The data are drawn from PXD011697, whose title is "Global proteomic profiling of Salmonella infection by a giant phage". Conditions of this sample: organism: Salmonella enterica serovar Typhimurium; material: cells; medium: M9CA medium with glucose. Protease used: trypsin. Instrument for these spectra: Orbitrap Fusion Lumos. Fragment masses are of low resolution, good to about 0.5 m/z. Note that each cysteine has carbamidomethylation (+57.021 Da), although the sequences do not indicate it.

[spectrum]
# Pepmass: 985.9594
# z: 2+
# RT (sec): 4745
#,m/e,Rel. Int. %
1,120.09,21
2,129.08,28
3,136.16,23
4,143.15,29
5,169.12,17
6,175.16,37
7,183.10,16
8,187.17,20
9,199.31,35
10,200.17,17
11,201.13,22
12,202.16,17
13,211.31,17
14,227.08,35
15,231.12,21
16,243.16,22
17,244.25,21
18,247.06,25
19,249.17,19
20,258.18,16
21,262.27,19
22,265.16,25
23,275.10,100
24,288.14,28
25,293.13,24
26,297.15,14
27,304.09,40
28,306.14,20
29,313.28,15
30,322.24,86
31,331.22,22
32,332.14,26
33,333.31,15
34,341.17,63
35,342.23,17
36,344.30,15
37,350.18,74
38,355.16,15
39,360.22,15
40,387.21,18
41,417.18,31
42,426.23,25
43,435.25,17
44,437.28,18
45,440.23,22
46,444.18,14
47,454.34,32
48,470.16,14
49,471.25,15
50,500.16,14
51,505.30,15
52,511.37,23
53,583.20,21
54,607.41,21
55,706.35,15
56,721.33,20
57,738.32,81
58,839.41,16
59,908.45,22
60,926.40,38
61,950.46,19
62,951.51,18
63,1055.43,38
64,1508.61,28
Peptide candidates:
#1 EYGIPENIESTPGFDFR 99%
Modified residues: none
Theoretical neutral mass: 1969.9058 Da
Explained intensity: 44%
Bonds covered: 11 of 16
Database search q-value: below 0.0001
Observed mass: 1969.904 Da
Stretches of unproven order: E1-Y2, E6-I8, P12-F14
Peak identities: b2-H2O (275.10), y2 (322.24), y6 (738.32), b3 (350.18), y2-H2O (304.09), y8 (926.40), y9 (1055.43), y1 (175.16), y13 (1508.61), b3-H2O (332.14), a2 (265.16), b2 (293.13), immonium Y (136.16), y8-H2O (908.45), immonium F (120.09), y6-NH3 (721.33), y3 (437.28), a4 (435.25), y7 (839.41), y12²⁺ (706.35)